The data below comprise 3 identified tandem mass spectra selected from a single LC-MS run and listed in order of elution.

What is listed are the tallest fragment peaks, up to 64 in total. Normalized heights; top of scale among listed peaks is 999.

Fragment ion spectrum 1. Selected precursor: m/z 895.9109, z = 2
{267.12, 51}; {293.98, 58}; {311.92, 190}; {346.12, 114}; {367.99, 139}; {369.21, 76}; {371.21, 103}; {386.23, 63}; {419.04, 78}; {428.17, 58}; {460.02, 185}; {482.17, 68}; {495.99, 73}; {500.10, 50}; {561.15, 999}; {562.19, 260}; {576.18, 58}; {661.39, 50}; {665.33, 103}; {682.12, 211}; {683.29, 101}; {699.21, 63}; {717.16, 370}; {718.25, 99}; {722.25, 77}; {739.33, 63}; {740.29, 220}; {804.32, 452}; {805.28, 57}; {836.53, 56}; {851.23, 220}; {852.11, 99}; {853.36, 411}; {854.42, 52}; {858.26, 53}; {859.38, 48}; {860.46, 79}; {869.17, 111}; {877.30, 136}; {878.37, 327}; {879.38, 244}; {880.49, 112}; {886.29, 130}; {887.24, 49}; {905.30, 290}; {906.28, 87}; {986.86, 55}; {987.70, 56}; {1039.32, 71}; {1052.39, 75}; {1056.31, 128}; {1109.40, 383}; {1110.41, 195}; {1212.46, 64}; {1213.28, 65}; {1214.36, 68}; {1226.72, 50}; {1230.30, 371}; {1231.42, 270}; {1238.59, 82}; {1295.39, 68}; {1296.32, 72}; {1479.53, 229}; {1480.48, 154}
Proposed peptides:
  [Delta:H(2)C(2)]-NGNPSGEGFTSGVTNNGR: 85%
Ion assignments: 293.98 -> b(3)-H2O, 311.92 -> b(3), 346.12 -> y(3), 460.02 -> y(4), 495.99 -> b(5), 561.15 -> y(5), 562.19 -> y(5) 13C, 682.12 -> b(7), 683.29 -> b(7) 13C, 699.21 -> y(7)-H2O, 717.16 -> y(7), 718.25 -> y(7) 13C, 722.25 -> b(8)-NH3, 739.33 -> b(8), 740.29 -> y(15)++, 804.32 -> y(8), 805.28 -> y(8) 13C, 858.26 -> a(9), 869.17 -> b(9)-NH3, 886.29 -> b(9), 905.30 -> y(9), 906.28 -> y(9) 13C, 1052.39 -> y(10), 1056.31 -> b(11)-H2O, 1109.40 -> y(11), 1110.41 -> y(11) 13C, 1212.46 -> b(13)-H2O, 1213.28 -> b(13)-NH3, 1230.30 -> b(13), 1231.42 -> b(13) 13C, 1238.59 -> y(12), 1295.39 -> y(13), 1479.53 -> y(15), 1480.48 -> y(15) 13C

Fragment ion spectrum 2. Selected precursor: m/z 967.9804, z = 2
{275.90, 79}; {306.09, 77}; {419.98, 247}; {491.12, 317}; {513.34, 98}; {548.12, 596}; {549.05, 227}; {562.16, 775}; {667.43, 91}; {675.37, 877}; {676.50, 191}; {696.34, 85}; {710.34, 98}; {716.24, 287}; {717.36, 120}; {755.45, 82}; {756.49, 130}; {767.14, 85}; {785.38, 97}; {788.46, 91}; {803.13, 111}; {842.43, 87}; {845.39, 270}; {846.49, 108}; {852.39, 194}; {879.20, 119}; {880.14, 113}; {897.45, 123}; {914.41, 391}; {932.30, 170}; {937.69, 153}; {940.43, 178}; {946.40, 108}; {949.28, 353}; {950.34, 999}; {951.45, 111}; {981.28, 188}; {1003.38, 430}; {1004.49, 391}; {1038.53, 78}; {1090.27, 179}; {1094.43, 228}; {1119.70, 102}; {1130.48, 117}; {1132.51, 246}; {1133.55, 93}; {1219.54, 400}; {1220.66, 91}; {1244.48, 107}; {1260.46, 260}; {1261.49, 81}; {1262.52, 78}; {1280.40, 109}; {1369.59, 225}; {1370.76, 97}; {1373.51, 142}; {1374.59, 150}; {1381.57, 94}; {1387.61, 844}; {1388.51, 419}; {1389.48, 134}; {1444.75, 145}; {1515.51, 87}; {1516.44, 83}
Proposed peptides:
  [Delta:H(2)C(2)]-VFM[Oxidation]QPASEGTGIIAGGAMR: 90%
Ion assignments: 306.09 -> y(2), 419.98 -> b(3), 491.12 -> y(5), 548.12 -> b(4), 549.05 -> b(4) 13C, 562.16 -> y(6), 675.37 -> y(7), 676.50 -> y(7) 13C, 716.24 -> b(6), 717.36 -> b(6) 13C, 788.46 -> y(8), 803.13 -> b(7), 845.39 -> y(9), 846.49 -> y(9) 13C, 914.41 -> b(8)-H2O, 932.30 -> b(8), 946.40 -> y(10), 1003.38 -> y(11), 1090.27 -> b(10), 1130.48 -> b(11)-NH3, 1132.51 -> y(12), 1133.55 -> y(12) 13C, 1219.54 -> y(13), 1220.66 -> y(13) 13C, 1260.46 -> b(12), 1261.49 -> b(12) 13C, 1369.59 -> y(15)-H2O, 1370.76 -> y(15)-H2O 13C, 1373.51 -> b(13), 1374.59 -> b(13) 13C, 1387.61 -> y(15), 1388.51 -> y(15) 13C, 1444.75 -> b(14), 1515.51 -> y(16), 1516.44 -> y(16) 13C

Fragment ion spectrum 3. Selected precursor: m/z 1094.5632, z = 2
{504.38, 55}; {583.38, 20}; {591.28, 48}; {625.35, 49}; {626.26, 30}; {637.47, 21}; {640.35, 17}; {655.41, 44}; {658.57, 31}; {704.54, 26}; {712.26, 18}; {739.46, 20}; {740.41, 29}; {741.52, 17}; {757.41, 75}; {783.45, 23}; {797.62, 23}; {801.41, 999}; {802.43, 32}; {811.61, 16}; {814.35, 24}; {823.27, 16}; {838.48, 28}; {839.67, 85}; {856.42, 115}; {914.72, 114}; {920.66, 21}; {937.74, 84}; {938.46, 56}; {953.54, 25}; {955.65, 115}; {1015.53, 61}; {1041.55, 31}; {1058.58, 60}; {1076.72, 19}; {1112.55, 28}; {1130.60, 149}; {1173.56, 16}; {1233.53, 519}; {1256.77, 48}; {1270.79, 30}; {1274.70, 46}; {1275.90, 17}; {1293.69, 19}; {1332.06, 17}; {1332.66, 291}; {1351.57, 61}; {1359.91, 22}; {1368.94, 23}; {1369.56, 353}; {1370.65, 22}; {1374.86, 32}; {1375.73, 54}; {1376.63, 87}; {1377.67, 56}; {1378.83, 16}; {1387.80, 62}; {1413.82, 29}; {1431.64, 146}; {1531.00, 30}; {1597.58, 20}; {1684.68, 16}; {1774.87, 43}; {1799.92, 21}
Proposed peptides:
  NSVIDEVVVCDTIPLSDEIK: 99%
Ion assignments: 504.38 -> y(4), 591.28 -> y(5), 640.35 -> b(6)-H2O, 704.54 -> y(6), 739.46 -> b(7)-H2O, 740.41 -> b(7)-NH3, 741.52 -> b(7)-NH3 13C, 757.41 -> b(7), 783.45 -> y(7)-H2O, 801.41 -> y(7), 802.43 -> y(7) 13C, 838.48 -> b(8)-H2O, 839.67 -> b(8)-NH3, 856.42 -> b(8), 914.72 -> y(8), 937.74 -> b(9)-H2O, 938.46 -> b(9)-NH3, 955.65 -> b(9), 1015.53 -> y(9), 1041.55 -> b(10)-NH3, 1058.58 -> b(10), 1112.55 -> y(10)-H2O, 1130.60 -> y(10), 1173.56 -> b(11), 1233.53 -> y(11), 1256.77 -> b(12)-H2O, 1274.70 -> b(12), 1332.66 -> y(12), 1369.56 -> b(13)-H2O, 1387.80 -> b(13), 1413.82 -> y(13)-H2O, 1431.64 -> y(13), 1531.00 -> y(14), 1774.87 -> y(16), 1799.92 -> b(17)

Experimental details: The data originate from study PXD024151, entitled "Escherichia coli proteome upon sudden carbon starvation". The material is from Escherichia coli. Conditions of this sample: material: cells. Digested with trypsin. Instrument: LTQ Orbitrap Elite, CID. Fragment tolerance: 0.5 m/z.